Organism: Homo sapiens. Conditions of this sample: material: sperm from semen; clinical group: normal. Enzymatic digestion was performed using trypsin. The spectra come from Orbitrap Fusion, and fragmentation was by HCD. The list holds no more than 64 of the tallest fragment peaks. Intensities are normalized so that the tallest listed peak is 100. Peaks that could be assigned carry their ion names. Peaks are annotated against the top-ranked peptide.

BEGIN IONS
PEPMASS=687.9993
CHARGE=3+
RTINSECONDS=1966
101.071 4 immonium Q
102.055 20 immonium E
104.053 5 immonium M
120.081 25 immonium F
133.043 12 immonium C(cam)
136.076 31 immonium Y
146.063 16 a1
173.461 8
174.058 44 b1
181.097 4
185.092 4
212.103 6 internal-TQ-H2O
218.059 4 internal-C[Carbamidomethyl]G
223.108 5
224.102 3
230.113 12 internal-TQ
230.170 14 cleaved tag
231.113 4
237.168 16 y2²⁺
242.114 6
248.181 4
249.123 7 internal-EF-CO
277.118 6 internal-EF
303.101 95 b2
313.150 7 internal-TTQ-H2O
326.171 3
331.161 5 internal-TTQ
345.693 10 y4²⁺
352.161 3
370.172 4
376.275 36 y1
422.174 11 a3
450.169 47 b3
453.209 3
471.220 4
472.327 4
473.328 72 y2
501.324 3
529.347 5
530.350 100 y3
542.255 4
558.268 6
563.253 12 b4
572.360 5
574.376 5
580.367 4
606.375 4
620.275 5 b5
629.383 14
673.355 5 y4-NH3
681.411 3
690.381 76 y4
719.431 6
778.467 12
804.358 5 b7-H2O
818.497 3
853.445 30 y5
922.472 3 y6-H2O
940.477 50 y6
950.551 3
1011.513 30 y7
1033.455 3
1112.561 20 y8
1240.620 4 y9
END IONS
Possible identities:
#1 [Acetyl]-MEFLGTTQTASYC[Carbamidomethyl]GPK[TMT6plex] | confident, 99%
PTMs: acetylation on the N-terminus, carbamidomethylation on C13 and a TMT 6/10/11-plex tag on K16
Formula: C87[13C]4H141N20[15N]O29S2
Mass error: +0.5 ppm
Intensity explained: 86%
Bonds covered: 14 of 15
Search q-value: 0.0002
Protein's organism: Homo sapiens
Residues the ladder does not order: none